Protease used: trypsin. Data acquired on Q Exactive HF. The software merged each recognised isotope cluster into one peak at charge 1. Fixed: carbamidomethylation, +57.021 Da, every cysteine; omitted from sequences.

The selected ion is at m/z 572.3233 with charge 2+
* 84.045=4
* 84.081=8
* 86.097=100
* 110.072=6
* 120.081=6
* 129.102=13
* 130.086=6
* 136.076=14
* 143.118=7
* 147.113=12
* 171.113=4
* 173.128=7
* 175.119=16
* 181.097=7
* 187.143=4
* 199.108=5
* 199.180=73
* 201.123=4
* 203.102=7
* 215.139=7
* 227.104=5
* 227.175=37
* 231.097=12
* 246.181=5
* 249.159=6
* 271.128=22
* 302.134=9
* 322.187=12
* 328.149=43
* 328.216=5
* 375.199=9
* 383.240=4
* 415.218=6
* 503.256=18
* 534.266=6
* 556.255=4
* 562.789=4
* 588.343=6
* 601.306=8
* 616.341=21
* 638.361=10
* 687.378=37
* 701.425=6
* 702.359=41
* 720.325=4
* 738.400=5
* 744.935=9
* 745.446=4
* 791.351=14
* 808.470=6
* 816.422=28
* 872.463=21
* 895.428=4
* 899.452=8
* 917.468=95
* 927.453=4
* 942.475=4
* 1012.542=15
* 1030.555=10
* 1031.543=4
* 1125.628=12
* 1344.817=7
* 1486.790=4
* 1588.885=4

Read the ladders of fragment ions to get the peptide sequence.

The precursor m/z of 572.3233 at charge 2+ translates to a neutral mass of 1142.632 Da.

y series (read from the C-terminus; start 19.018, water plus a proton):
y1 175.119: +156.101 = R
y3 375.199: +200.080 = a gap that fits A + E (order open)
y4 503.256: +128.057 = Q
y5 616.341: +113.085 = L/I
y6 687.378: +71.037 = A
y7 816.422: +129.044 = E
y8 917.468: +101.046 = T
y9 1030.555: +113.087 = L/I
The gap from the last y ion to the whole peptide (MH+) is 113.08, which corresponds to L/I

What the steps support is LLTEALQ(200.080 Da)R; they leave the rest open. L = Leu or Ile.

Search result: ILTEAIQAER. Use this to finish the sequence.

200.080 = AE (calculated 200.080)
The peptide's calculated mass is 1142.630 Da.

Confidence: secure
Ion assignments:
| m/z | ion |
|---|---|
| 84.045 | immonium E-H2O |
| 86.097 | immonium L/I |
| 175.119 | y1 |
| 187.143 | int LT-CO |
| 199.180 | a2 |
| 203.102 | int TE-CO |
| 215.139 | int LT |
| 227.175 | b2 |
| 231.097 | int TE |
| 302.134 | int TEA |
| 375.199 | y3 |
| 415.218 | int LTEA |
| 503.256 | y4 |
| 616.341 | y5 |
| 687.378 | y6 |
| 816.422 | y7 |
| 899.452 | y8-H2O |
| 917.468 | y8 |
| 1012.542 | y9-H2O |
| 1030.555 | y9 |